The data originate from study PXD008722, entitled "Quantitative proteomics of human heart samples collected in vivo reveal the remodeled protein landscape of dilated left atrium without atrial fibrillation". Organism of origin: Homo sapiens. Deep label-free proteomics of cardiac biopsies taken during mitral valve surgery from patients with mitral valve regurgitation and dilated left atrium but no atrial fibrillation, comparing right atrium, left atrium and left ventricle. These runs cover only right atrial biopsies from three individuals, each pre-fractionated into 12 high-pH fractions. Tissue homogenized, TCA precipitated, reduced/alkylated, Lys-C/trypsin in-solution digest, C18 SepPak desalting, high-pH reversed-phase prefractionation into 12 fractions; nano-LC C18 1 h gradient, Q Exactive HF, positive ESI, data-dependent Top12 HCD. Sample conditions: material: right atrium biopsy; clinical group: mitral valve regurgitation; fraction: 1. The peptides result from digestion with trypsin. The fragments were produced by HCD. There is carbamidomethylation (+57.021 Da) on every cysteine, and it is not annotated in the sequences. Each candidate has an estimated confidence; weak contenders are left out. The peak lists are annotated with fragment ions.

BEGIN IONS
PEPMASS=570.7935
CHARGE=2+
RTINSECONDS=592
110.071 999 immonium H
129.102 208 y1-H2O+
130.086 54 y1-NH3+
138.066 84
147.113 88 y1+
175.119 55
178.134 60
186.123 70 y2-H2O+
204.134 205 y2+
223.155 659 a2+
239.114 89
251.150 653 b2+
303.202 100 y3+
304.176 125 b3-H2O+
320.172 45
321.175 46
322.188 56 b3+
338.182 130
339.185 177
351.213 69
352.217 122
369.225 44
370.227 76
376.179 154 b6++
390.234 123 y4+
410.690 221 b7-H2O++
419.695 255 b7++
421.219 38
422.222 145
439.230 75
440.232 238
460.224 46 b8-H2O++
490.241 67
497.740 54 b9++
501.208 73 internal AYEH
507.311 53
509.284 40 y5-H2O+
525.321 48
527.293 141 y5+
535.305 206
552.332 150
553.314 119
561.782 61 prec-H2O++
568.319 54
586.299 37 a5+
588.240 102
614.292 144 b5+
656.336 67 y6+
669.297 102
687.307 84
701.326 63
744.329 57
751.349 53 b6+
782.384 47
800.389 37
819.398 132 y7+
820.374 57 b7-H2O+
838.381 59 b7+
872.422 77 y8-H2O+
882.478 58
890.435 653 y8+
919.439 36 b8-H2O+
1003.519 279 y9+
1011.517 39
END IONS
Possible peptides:
1. HLAYEHSVGK: secure
Modifications: none
Molecular formula: C51H77N15O15
Monoisotopic mass: 1139.5724 Da
Explained intensity: 68%
Bonds covered: 9 of 9
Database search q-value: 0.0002
Source protein: Perilipin-5 (PLIN5, Q00G26)
Position in protein: 210-219
Measured neutral mass: 1139.572 Da